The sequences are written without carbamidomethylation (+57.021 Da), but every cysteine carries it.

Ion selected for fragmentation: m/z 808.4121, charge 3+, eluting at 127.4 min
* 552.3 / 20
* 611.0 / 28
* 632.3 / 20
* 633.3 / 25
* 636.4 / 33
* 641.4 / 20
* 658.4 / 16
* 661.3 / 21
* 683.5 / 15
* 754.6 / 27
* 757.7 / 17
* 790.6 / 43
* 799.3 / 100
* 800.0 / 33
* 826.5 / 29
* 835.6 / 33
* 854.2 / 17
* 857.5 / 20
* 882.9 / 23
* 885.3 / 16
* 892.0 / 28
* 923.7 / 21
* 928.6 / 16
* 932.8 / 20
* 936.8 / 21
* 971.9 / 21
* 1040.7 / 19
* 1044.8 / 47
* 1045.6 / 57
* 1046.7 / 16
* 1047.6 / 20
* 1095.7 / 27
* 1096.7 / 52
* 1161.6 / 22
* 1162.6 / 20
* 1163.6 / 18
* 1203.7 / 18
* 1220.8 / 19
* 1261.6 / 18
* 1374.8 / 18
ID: EIEVAVLGNDYPEATWPGEVVK(+8.01) [0.80]
Neutral mass: 2422.214 Da
What each peak is:
* 552.3 / 20 = unassigned
* 611.0 / 28 = y11++
* 632.3 / 20 = unassigned
* 633.3 / 25 = unassigned
* 636.4 / 33 = y6
* 641.4 / 20 = b6
* 658.4 / 16 = unassigned
* 661.3 / 21 = unassigned
* 683.5 / 15 = y12-H2O++
* 754.6 / 27 = b7
* 757.7 / 17 = unassigned
* 790.6 / 43 = unassigned
* 799.3 / 100 = unassigned
* 800.0 / 33 = unassigned
* 826.5 / 29 = y15-H2O++
* 835.6 / 33 = y15++
* 854.2 / 17 = unassigned
* 857.5 / 20 = unassigned
* 882.9 / 23 = unassigned
* 885.3 / 16 = unassigned
* 892.0 / 28 = y16++
* 923.7 / 21 = y8
* 928.6 / 16 = unassigned
* 932.8 / 20 = unassigned
* 936.8 / 21 = unassigned
* 971.9 / 21 = b18++
* 1040.7 / 19 = b10
* 1044.8 / 47 = unassigned
* 1045.6 / 57 = unassigned
* 1046.7 / 16 = unassigned
* 1047.6 / 20 = unassigned
* 1095.7 / 27 = unassigned
* 1096.7 / 52 = unassigned
* 1161.6 / 22 = unassigned
* 1162.6 / 20 = unassigned
* 1163.6 / 18 = unassigned
* 1203.7 / 18 = b11
* 1220.8 / 19 = y11
* 1261.6 / 18 = unassigned
* 1374.8 / 18 = unassigned

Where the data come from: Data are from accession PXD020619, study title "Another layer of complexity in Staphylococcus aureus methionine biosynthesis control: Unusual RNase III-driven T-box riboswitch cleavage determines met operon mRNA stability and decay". Sample origin: Staphylococcus aureus subsp. aureus str. Newman. The protease here was trypsin. Frag. method: CID. Low-resolution MS/MS; allow 0.5 m/z on fragment masses.